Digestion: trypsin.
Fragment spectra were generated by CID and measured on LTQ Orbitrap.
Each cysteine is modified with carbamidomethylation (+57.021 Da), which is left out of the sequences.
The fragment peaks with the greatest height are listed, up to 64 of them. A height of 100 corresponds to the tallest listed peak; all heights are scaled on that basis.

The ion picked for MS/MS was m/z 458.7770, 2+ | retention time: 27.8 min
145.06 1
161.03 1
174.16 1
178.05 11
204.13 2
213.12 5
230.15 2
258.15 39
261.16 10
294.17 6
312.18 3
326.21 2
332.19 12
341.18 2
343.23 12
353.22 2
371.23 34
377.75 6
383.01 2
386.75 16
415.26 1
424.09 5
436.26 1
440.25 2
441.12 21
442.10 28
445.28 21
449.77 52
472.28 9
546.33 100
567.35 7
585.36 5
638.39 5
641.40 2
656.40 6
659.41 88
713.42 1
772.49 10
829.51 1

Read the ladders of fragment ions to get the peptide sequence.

The neutral mass calculated from the precursor m/z 458.7770 and charge 2+ is 915.539 Da.

We read the y series from the C-terminus, starting from water plus a proton (19.018):
y2 204.13: +185.11 = tentatively G + K, order unknown
y3 261.16: +57.03 = G
y4 332.19: +71.03 = A
y5 445.28: +113.09 = L/I
y6 546.33: +101.05 = T
y7 659.41: +113.08 = L/I
y8 772.49: +113.08 = L/I
y9 829.51: +57.02 = G
Final y -> MH+: 87.04 = S

b ions, from the N-terminus, starting at a proton (1.007):
b2 145.06: +144.05 = tentatively G + S, order unknown
b3 258.15: +113.09 = L/I
b4 371.23: +113.08 = L/I
b5 472.28: +101.05 = T
b6 585.36: +113.08 = L/I
b7 656.40: +71.04 = A
b8 713.42: +57.02 = G
The whole peptide (MH+ - H2O) lies 185.12 above the last b ion, matching tentatively G + K, order unknown

Reading, N- to C-terminus: SGLLTLAG[gap 185.11] (unresolved stretches are given as masses). I and L are not distinguished.

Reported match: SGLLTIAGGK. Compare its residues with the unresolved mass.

185.11 Da is GK, whose residues add up to 185.116.
Its calculated mass is 915.539 Da, and the precursor gives 915.539.

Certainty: firm, 99%
Peaks accounted for:
mz,ion
204.13,y2
261.16,y3
332.19,y4
445.28,y5
546.33,y6
659.41,y7
772.49,y8
386.75,y8^2
829.51,y9
415.26,y9^2
145.06,b2
258.15,b3
371.23,b4
472.28,b5
585.36,b6
656.40,b7
713.42,b8
641.40,y7-18
377.75,y8-18^2
353.22,b4-18
567.35,b6-18
638.39,b7-18
230.15,a3
343.23,a4
449.77,precursor-18^2